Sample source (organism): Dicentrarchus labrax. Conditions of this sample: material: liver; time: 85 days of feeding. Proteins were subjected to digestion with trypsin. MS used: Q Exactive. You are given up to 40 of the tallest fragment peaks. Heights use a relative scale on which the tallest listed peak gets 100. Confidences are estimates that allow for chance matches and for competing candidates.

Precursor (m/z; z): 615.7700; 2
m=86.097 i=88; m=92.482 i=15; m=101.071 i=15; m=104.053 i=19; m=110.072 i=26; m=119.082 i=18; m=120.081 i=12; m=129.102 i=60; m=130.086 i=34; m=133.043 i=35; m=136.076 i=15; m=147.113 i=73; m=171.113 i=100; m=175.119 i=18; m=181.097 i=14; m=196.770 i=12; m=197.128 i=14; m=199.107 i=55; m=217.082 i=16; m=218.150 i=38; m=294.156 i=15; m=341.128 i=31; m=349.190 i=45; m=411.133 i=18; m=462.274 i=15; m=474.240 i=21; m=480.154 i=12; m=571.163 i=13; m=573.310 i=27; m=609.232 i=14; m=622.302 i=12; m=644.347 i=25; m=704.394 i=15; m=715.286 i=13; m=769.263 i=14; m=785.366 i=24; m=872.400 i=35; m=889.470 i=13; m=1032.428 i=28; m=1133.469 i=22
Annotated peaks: 147.113 y_1 +K | 218.150 y_2 +A | 349.190 y_3 +M | 462.274 y_4 +I | 622.302 y_5 +C(cam) | 785.366 y_6 +Y | 872.400 y_7 +S | 1032.428 y_8 +C(cam) | 1133.469 y_9 +T | 199.107 b_2 +PT | 609.232 b_5 +C(cam)SY | 769.263 b_6 +C(cam) | 129.102 y_1-H2O | 130.086 y_1-NH3 | 181.097 b_2-H2O | 341.128 b_3-H2O | 171.113 a_2 | 411.133 internal C(cam)SY | 571.163 internal C(cam)SYC(cam) | 86.097 Imm-L/I | 104.053 Imm-M | 133.043 Imm-C(cam) | 136.076 Imm-Y
Interpretation: PTC(cam)SYC(cam)IMAK [firm]
Modifications: carbamidomethylation on C3 and carbamidomethylation on C6
Molecular formula: C51H83N13O16S3
Error: +0.9 ppm
Bond coverage: 9 of 9
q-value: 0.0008
Taxon: Dicentrarchus labrax
Order not fixed by the main ion series: none